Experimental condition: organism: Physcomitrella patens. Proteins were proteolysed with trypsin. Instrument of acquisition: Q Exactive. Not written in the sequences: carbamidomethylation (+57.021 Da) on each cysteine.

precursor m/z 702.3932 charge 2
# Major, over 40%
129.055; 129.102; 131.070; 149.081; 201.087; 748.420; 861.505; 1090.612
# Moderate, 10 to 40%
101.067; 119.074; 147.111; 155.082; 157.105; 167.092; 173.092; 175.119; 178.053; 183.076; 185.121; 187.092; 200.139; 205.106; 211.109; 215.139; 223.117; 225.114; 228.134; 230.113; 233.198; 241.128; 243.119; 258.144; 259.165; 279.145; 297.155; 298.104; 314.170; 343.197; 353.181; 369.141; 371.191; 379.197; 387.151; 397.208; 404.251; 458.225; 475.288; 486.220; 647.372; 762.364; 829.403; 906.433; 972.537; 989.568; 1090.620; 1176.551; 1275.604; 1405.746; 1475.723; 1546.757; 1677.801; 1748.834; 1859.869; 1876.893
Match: EAITQITTAAKEK 0.99
Formula: C60H106N16O22
Calculated mass: 1402.7668 Da
Error: +3.6 ppm
Explained intensity: 33%
Backbone bonds with an ion: 9 of 12
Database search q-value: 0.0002
Observed mass: 1402.772 Da
Order not fixed by the main ion series: E1-A2, T8-A9, K11-E12
Peak identities: 147.111 (y1), 404.251 (y3), 475.288 (y4), 647.372 (y6), 748.420 (y7), 861.505 (y8), 989.568 (y9), 1090.612 (y10), 201.087 (b2), 314.170 (b3), 129.102 (y1-18), 258.144 (y2-18), 972.537 (y9-17), 183.076 (b2-18), 397.208 (b4-18), 173.092 (a2), 343.197 (int(ITQ))